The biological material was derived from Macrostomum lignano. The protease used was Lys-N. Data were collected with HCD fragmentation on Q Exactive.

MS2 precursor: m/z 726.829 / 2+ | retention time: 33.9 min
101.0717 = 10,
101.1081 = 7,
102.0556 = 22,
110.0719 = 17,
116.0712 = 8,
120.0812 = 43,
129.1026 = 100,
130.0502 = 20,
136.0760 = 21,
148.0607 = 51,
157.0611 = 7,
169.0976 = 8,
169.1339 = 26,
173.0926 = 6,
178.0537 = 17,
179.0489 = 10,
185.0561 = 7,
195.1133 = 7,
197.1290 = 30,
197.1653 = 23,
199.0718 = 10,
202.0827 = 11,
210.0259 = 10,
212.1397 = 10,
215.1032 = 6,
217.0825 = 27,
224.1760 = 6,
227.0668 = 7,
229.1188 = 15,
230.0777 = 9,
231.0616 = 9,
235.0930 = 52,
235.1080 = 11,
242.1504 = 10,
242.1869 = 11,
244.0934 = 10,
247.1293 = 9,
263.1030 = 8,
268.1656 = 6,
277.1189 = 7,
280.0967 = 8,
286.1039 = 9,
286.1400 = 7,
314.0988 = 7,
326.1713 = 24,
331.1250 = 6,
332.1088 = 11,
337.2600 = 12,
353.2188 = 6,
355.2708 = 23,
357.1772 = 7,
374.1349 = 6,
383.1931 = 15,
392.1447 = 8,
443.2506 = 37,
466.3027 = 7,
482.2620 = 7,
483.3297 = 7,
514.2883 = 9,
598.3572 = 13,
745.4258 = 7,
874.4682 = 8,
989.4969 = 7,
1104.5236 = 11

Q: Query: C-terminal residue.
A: The residue is glutamate (E).

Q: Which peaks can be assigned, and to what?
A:
148.0607 y1 +E
235.0930 y2 +S
242.1869 b2 +KL
355.2708 b3 +I
483.3297 b4 +Q
598.3572 b5 +D
745.4258 b6 +F
874.4682 b7 +E
989.4969 b8 +D
1104.5236 b9 +D
130.0502 y1-18
217.0825 y2-18
331.1250 y3-18
332.1088 y3-17
224.1760 b2-18
337.2600 b3-18
466.3027 b4-17
101.1081 a1
357.1772 internal-IQD
374.1349 internal-DFE-18
392.1447 internal-DFE
101.0717 imm. Q
102.0556 imm. E
120.0812 imm. F

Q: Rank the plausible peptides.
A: KLIQDFEDDNSE
Chance of being right: 99%